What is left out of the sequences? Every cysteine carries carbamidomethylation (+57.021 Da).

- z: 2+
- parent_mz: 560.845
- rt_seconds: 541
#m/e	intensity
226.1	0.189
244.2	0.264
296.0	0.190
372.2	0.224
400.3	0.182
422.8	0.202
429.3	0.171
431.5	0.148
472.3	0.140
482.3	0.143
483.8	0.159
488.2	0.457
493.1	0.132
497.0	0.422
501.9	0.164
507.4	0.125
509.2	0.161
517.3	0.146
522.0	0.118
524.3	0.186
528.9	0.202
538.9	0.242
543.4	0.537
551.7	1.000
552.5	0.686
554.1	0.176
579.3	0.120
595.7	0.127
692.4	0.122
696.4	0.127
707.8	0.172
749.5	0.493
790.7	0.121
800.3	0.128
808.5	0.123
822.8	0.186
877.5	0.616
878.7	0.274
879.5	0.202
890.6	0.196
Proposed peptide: not identified

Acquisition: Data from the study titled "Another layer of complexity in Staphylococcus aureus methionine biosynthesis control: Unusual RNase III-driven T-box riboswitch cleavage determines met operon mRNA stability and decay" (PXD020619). Organism(s): Staphylococcus aureus subsp. aureus str. Newman. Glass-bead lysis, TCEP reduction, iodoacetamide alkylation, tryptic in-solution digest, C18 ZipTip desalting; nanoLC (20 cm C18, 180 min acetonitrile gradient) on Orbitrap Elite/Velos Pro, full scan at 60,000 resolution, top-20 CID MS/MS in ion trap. The sample: strain: Newman; material: cells; medium: chemically defined medium without methionine; treatment: methionine addition after methionine deprivation; dose: 10 mM methionine; time: 240 min after methionine addition; method: Orbitrap Elite, label-free. The sample was digested using trypsin. The experiment used CID for fragmentation. Fragment masses are of low resolution, good to about 0.5 m/z.